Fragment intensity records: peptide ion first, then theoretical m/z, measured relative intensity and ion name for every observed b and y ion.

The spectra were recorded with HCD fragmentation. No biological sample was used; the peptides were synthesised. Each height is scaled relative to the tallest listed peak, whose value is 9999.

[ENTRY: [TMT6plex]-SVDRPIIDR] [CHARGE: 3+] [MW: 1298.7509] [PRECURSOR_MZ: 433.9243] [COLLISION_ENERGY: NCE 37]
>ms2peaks
175.119, 9999 [y1]
290.146, 1000 [y2]
307.187, 400 [y5++]
317.202, 2099 [b1]
344.203, 1899 [b4++]
385.238, 1700 [y6++]
392.729, 400 [b5++]
403.230, 3100 [y3]
416.271, 3000 [b2]
442.751, 300 [y7++]
449.271, 1000 [b6++]
505.813, 400 [b7++]
516.314, 2300 [y4]
531.298, 5097 [b3]
563.327, 1400 [b8++]
613.367, 7001 [y5]
$$$$

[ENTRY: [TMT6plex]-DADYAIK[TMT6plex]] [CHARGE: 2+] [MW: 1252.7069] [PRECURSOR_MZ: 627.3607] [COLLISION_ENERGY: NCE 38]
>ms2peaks
345.197, 3401 [b1]
376.276, 7299 [y1]
416.234, 1000 [b2]
489.360, 2800 [y2]
531.261, 9999 [b3]
560.397, 2500 [y3]
694.325, 3501 [b4]
723.460, 5497 [y4]
765.362, 6000 [b5]
838.487, 1400 [y5]
878.446, 3200 [b6]
909.524, 1800 [y6]
$$$$

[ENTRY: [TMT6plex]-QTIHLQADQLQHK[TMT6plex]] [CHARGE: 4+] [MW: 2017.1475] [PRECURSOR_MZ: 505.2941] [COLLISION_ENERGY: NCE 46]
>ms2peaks
257.171, 2400 [y2++]
355.213, 8798 [b4++]
358.229, 4199 [b1]
376.276, 9999 [y1]
377.742, 100 [y4++]
411.755, 2099 [b5++]
459.276, 8900 [b2]
475.785, 3401 [b6++]
511.303, 1000 [b7++]
513.335, 5297 [y2]
534.804, 100 [y7++]
568.817, 2500 [b8++]
572.361, 7900 [b3]
632.846, 200 [b9++]
641.393, 800 [y3]
709.419, 2700 [b4]
754.477, 300 [y4]
822.503, 600 [b5]
1136.626, 100 [b8]
$$$$

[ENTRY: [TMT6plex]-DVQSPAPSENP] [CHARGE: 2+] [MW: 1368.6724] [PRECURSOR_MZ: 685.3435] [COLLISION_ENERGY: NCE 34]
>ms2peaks
116.071, 3501 [y1]
230.114, 1100 [y2]
345.197, 1899 [b1]
444.266, 1300 [b2]
446.188, 300 [y4]
543.241, 1300 [y5]
572.324, 3100 [b3]
659.356, 5000 [b4]
756.409, 800 [b5]
827.446, 9999 [b6]
1011.531, 500 [b8]
1140.573, 900 [b9]
1254.616, 700 [b10]
$$$$

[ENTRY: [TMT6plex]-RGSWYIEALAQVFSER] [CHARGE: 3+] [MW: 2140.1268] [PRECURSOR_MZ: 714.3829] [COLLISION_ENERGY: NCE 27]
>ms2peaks
175.119, 1100 [y1]
383.198, 300 [y6++]
391.194, 1100 [y3]
418.717, 500 [y7++]
440.237, 1800 [b5++]
496.779, 3701 [b6++]
538.262, 3000 [y4]
561.301, 7001 [b7++]
596.819, 9501 [b8++]
637.330, 2900 [y5]
653.361, 9999 [b9++]
688.880, 7597 [b10++]
752.909, 5200 [b11++]
765.389, 4099 [y6]
802.443, 3200 [b12++]
836.426, 6098 [y7]
875.978, 1100 [b13++]
879.467, 400 [b5]
919.494, 500 [b14++]
949.510, 2300 [y8]
984.015, 600 [b15++]
992.552, 900 [b6]
1020.547, 1800 [y9]
1149.590, 1500 [y10]
1192.631, 400 [b8]
$$$$

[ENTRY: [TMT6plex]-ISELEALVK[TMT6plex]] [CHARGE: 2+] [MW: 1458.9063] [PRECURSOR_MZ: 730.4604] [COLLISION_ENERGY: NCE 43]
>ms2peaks
343.254, 5400 [b1]
376.276, 9999 [y1]
430.286, 3000 [b2]
475.344, 4699 [y2]
559.329, 7797 [b3]
588.428, 2800 [y3]
659.465, 3200 [y4]
672.413, 3501 [b4]
788.508, 1700 [y5]
801.456, 8598 [b5]
872.493, 7001 [b6]
901.592, 1200 [y6]
985.577, 3000 [b7]
1030.635, 400 [y7]
1084.645, 1200 [b8]
1117.667, 1800 [y8]
$$$$